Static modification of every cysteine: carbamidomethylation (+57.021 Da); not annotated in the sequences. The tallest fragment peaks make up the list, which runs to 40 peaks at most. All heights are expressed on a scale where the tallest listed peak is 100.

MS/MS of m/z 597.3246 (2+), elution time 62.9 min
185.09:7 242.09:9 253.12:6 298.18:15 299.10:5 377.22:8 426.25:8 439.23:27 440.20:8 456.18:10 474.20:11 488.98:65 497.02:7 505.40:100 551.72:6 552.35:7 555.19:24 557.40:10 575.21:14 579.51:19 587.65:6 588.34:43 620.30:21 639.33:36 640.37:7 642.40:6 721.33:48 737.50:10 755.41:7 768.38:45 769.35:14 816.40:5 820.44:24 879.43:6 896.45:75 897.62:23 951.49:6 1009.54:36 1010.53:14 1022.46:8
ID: ALIQESIYEK - 0.99
PTMs: none
Calculated mass: 1192.6340 Da
Precursor mass error: +0.6 ppm
Explained intensity: 64%
Backbone bonds with an ion: 6 of 9
Fragment ions: b2 (185.09) | b3 (298.18) | b4 (426.25) | y3 (439.23) | y3+i (440.20) | y8²⁺ (505.40) | y4 (552.35) | b5 (555.19) | prec-H2O²⁺ (588.34) | y5 (639.33) | y5+i (640.37) | b6 (642.40) | b7-H2O (737.50) | b7 (755.41) | y6 (768.38) | y6+i (769.35) | y7-NH3 (879.43) | y7 (896.45) | y7+i (897.62) | y8 (1009.54) | y8+i (1010.53)

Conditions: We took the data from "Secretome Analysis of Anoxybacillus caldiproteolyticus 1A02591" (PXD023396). The material is from Thermaerobacillus caldiproteolyticus. Recorded for this sample: strain: 1A02591; material: culture supernatant (secretome); medium: casein medium (0.3% casein, 0.2% yeast extract, artificial seawater, pH 7.5); time: 12 h growth at 55°C; extract: TCA/acetone precipitated proteins, trypsin digest; genome: JAEILW000000000. Peptides were generated by digestion with trypsin. Run on LTQ Orbitrap Elite, fragmented with CID. Fragment masses are of low resolution, good to about 0.5 m/z.